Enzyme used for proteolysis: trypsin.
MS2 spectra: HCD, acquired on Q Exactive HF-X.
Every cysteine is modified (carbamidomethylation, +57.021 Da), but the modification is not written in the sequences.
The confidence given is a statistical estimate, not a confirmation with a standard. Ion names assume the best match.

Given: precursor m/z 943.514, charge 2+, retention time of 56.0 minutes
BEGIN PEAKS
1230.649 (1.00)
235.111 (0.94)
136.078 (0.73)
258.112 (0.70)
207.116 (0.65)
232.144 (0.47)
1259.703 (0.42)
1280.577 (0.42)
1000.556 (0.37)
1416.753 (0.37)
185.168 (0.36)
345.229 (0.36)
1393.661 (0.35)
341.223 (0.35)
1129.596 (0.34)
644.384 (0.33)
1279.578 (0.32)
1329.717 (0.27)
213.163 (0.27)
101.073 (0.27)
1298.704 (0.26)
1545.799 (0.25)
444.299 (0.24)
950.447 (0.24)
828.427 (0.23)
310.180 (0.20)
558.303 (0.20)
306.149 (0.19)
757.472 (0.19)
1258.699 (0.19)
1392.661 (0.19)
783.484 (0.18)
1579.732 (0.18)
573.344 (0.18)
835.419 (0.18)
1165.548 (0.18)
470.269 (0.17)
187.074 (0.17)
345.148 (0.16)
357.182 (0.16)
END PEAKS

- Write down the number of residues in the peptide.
  Length: 17 residues.

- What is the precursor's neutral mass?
  A neutral mass of 1885.013 Da follows from (m/z − 1.00728) × 2.

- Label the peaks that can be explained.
  232.144 y2, 345.229 y3, 444.299 y4, 573.344 y5, 644.384 y6, 757.472 y7, 1000.556 y9, 1129.596 y10, 1230.649 y11, 1329.717 y12, 1416.753 y13, 1545.799 y14, 213.163 b2, 341.223 b3, 470.269 b4, 828.427 y15-H2O++, 185.168 a2, 258.112 int. QE, 345.148 int. QES, 357.182 int. VQE, 101.073 imm Q

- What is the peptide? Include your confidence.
  LVQESVTENEIAEVIGR (near certain, 99%)